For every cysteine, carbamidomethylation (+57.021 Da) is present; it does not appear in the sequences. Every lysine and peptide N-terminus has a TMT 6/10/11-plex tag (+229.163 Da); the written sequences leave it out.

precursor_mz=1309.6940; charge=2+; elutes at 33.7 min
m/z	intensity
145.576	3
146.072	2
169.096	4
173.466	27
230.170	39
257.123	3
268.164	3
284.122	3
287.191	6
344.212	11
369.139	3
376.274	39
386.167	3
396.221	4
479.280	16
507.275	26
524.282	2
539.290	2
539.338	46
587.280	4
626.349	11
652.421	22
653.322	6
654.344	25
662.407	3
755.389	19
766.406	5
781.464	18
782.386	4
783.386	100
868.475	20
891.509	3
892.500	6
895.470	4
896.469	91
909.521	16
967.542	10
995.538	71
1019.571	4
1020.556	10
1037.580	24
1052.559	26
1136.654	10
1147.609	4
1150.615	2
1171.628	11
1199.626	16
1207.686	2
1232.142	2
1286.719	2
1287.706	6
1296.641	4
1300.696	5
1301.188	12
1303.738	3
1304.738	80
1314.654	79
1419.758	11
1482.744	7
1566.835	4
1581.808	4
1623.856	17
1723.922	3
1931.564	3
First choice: GGYFELVGFDPAVQQEIYK, 99%
Mods: only the fixed ones | Elemental formula: C118[13C]8H186N24[15N]2O34 | Intensity explained: 93% | Protein match: Glutamate pyruvate transaminase (CTHT_0044020, G0S8Z8)
Matched peaks:
145.576	3	?
146.072	2	?
169.096	4	int. PA
173.466	27	?
230.170	39	whole tag
257.123	3	int. QQ
268.164	3	int. PAV
284.122	3	int. DPA
287.191	6	b1
344.212	11	b2
369.139	3	?
376.274	39	y1
386.167	3	int. QQE
396.221	4	int. PAVQ
479.280	16	a3
507.275	26	b3
524.282	2	int. PAVQQ
539.290	2	?
539.338	46	y2
587.280	4	?
626.349	11	a4
652.421	22	y3
653.322	6	int. PAVQQE
654.344	25	b4
662.407	3	?
755.389	19	a5
766.406	5	?
781.464	18	y4
782.386	4	?
783.386	100	b5
868.475	20	a6
891.509	3	y5-H2O
892.500	6	y5-NH3
895.470	4	?
896.469	91	b6
909.521	16	y5
967.542	10	a7
995.538	71	b7
1019.571	4	y6-H2O
1020.556	10	y6-NH3
1037.580	24	y6
1052.559	26	b8
1136.654	10	y7
1147.609	4	?
1150.615	2	?
1171.628	11	a9
1199.626	16	b9
1207.686	2	y8
1232.142	2	?
1286.719	2	y9-H2O
1287.706	6	y9-NH3
1296.641	4	b10-H2O
1300.696	5	precursor-H2O^2+
1301.188	12	precursor-NH3^2+
1303.738	3	?
1304.738	80	y9
1314.654	79	b10
1419.758	11	y10
1482.744	7	b12
1566.835	4	y11
1581.808	4	b13
1623.856	17	y12
1723.922	3	?
1931.564	3	?

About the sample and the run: Sample species: Thermochaetoides thermophila. Conditions of this sample: strain: CGMCC 3.17990; material: mycelium; medium: CCM medium; time: 3 days growth; temperature: 30, 50 and 55 °C mixed in one TMT set; fraction: 4. Digestion of the proteins employed trypsin. MS2 spectra: HCD, acquired on Q Exactive Plus.